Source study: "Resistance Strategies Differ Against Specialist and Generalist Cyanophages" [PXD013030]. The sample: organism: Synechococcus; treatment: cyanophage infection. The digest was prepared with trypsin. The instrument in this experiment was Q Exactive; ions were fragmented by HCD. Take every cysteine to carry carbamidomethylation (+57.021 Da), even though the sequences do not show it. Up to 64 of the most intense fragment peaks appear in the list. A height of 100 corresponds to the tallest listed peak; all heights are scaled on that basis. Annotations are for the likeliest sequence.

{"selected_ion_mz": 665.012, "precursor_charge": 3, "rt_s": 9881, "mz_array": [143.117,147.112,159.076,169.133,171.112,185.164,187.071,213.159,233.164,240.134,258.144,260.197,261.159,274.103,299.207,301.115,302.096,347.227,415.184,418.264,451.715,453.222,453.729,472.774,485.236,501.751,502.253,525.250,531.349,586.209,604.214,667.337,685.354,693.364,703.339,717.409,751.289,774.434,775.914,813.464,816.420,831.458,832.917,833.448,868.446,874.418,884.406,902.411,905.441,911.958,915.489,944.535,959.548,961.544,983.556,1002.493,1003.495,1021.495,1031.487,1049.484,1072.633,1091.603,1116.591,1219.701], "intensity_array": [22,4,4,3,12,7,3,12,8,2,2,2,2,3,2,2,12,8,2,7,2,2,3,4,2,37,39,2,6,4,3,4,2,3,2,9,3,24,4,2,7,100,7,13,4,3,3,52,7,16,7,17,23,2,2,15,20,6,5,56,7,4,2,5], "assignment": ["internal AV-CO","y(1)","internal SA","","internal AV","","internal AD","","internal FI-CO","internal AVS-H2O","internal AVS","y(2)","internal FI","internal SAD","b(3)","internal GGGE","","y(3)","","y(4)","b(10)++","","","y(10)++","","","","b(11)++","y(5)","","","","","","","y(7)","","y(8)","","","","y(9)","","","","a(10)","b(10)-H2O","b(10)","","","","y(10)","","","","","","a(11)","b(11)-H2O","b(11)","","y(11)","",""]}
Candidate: KAVSADSS[Formyl]GAFIGGGELASLK
Chance of being right: 30%
Also possible: KAVSADS[Formyl]SGAFIGGGELASLK [30%]; KAVS[Formyl]ADSSGAFIGGGELASLK [25%]